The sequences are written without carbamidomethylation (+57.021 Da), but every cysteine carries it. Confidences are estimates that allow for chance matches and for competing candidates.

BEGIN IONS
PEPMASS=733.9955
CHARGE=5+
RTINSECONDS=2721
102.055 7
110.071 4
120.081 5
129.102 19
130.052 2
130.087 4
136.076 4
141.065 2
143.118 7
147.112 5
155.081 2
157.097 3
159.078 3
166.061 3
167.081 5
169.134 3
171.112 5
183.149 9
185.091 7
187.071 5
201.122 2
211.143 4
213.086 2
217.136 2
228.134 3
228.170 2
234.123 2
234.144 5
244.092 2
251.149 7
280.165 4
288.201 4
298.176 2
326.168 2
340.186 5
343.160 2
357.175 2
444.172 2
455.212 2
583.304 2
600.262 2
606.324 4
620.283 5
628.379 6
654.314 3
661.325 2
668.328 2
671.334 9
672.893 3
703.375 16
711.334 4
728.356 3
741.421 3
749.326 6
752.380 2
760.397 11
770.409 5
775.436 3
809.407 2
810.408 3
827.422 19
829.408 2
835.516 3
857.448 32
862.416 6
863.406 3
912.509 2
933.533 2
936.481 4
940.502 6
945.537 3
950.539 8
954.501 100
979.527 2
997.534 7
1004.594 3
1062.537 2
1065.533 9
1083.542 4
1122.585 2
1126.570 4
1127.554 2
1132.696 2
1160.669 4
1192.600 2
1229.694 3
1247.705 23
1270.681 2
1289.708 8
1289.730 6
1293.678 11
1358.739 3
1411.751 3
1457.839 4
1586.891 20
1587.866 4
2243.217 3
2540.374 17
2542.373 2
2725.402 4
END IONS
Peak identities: 147.112: y1 +K | 606.324: y5 | 703.375: y6 +P | 760.397: y7 +G | 857.448: y8 +P | 954.501: y9 +P | 1083.542: y10 +E | 1293.678: y12 +PI | 2243.217: y21 | 2540.374: y24 +PSL | 228.170: b2 +VK | 671.334: b6 | 770.409: b7 +V | 827.422: b8 +G | 940.502: b9 +I | 997.534: b10 +G | 1126.570: b11 +E | 129.102: y1-H2O | 130.087: y1-NH3 | 1065.533: y10-H2O | 1411.751: y27-NH3^2 | 211.143: b2-NH3 | 809.407: b8-H2O | 912.509: a9 | 143.118: internal-GI-CO | 155.081: internal-PG | 157.097: internal-VG | 159.078: internal-GE-CO | 167.081: internal-PS-H2O | 171.112: internal-GI | 185.091: internal-PS | 187.071: internal-GE | 201.122: internal-SL | 213.086: internal-DP | 228.134: internal-GIG | 244.092: internal-EN | 280.165: internal-PSL-H2O | 298.176: internal-PSL | 326.168: internal-DPI | 340.186: internal-PIE | 343.160: internal-NEV | 357.175: internal-GIGE | 444.172: internal-AENE | 455.212: internal-DPIE | 102.055: imm(E) | 120.081: imm(F)
Matches:
1. VKAENEVGIGEPSLPSRPVVAKDPIEPPGPPTNFK [probable]
Chemical formula: C165H265N43O51 | Calculated mass: 3664.9465 Da | Precursor mass error: -1.5 ppm | Matched intensity: 63% | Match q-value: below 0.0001 | Species: Mus musculus | Observed mass: 3664.941 Da

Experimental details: Derived from Mus musculus. The sample: material: heart. Proteolysis was carried out with trypsin. The spectra were recorded on Q Exactive.